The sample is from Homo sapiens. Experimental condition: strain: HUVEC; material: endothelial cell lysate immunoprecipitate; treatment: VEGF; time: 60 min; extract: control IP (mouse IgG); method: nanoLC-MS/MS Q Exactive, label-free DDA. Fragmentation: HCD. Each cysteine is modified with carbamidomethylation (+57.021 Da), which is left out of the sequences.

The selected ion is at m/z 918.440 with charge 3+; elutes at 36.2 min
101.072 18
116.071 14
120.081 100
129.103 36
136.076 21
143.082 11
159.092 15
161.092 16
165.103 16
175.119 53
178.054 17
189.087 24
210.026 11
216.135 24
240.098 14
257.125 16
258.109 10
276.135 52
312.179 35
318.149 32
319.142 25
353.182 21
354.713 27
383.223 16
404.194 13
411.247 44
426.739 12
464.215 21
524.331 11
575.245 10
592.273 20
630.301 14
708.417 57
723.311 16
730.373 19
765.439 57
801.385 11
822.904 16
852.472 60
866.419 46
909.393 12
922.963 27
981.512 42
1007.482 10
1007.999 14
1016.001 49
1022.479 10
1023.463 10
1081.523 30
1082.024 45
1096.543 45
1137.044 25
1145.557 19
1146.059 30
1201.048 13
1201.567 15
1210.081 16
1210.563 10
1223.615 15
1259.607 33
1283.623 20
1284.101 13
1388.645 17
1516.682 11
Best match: STFQQMWISKQEYDESGPSIVHR
How sure: 0.99
Lower-ranked matches: none in contention
Mods: none
Chemical formula: C121H181N33O39S
Measured neutral mass: 2752.298 Da
Explained peaks: 175.119 y1; 312.179 y2; 411.247 y3; 524.331 y4; 708.417 y6; 354.713 y6^2; 765.439 y7; 383.223 y7^2; 852.472 y8; 426.739 y8^2; 981.512 y9; 1096.543 y10; 1259.607 y11; 630.301 y11^2; 1388.645 y12; 822.904 y14^2; 866.419 y15^2; 922.963 y16^2; 1016.001 y17^2; 1081.523 y18^2; 1145.557 y19^2; 189.087 b2; 464.215 b4; 592.273 b5; 723.311 b6; 909.393 b7; 1022.479 b8; 1007.482 y17-NH3^2; 1137.044 y19-NH3^2; 318.149 b3-H2O; 575.245 b5-NH3; 161.092 a2; 216.135 internal SK; 240.098 internal QE-H2O; 257.125 internal QQ; 258.109 internal QE; 276.135 internal FQ; 404.194 internal FQQ; 101.072 imm(Q); 120.081 imm(F); 136.076 imm(Y); 159.092 imm(W); 1082.024 y18^2 M+1; 1146.059 y19^2 M+1